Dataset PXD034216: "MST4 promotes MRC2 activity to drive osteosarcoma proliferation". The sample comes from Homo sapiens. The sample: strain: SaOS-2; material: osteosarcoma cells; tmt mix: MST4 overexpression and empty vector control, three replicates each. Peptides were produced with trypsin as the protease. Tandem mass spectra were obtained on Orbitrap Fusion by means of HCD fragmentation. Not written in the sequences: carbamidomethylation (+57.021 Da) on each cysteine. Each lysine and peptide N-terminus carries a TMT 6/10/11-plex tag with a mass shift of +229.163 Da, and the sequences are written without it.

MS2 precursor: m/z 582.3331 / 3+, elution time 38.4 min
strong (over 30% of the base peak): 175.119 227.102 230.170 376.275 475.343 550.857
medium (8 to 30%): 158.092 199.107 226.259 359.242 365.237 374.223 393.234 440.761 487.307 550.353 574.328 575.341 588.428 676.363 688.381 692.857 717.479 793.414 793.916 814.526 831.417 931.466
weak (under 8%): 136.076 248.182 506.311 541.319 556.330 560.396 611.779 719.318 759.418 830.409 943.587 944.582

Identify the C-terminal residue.
Lysine (K)

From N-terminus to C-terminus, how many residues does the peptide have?
13 amino acid residues.

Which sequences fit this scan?
GSLSNAGDPEIVK
Chance of being right: 99%

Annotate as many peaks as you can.
| m/z | ion |
|---|---|
| 230.170 | cleaved tag |
| 359.242 | y(4)^2 |
| 374.223 | b(2) |
| 376.275 | y(1) |
| 475.343 | y(2) |
| 487.307 | b(3) |
| 556.330 | b(4)-18 |
| 588.428 | y(3) |
| 688.381 | b(5) |
| 759.418 | b(6) |
| 814.526 | y(5) |
| 931.466 | b(8) |

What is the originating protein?
Nardilysin (NRDC, O43847), residues 93 to 105.

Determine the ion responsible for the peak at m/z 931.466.
m/z 931.466 is b(8): the first 8 residues (GSLSNAGD), charge 1+.